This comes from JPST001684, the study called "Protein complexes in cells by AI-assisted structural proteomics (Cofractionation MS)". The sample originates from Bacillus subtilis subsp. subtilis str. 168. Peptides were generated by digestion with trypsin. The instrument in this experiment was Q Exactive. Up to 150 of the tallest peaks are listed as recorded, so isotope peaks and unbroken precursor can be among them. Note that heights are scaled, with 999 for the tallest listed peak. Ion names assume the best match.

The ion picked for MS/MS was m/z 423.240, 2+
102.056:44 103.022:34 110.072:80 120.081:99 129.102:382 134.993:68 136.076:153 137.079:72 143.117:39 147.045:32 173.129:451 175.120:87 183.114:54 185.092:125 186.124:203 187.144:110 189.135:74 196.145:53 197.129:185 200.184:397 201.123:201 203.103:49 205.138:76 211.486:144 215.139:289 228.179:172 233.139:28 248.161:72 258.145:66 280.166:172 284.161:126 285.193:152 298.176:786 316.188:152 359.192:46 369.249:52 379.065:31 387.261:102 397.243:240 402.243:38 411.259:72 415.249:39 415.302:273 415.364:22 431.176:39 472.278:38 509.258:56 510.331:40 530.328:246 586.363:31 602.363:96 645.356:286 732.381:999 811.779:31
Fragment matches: 173.129 -> a(2); 183.114 -> b(2)-H2O; 189.135 -> y(1); 201.123 -> b(2); 285.193 -> y(2)-NH3; 415.302 -> y(3); 431.176 -> b(4); 530.328 -> y(4); 645.356 -> y(5); 732.381 -> y(6)
Proposed sequence: ISDDIIR[+14.0157] (90%)
Elemental formula: C36H64N10O13; Monoisotopic mass: 844.4654 Da; Source protein: Small ribosomal subunit protein bS6 (rpsF, P21468); Residues: 81-87; Taxon: Bacillus subtilis; Residues whose order the peaks leave open: none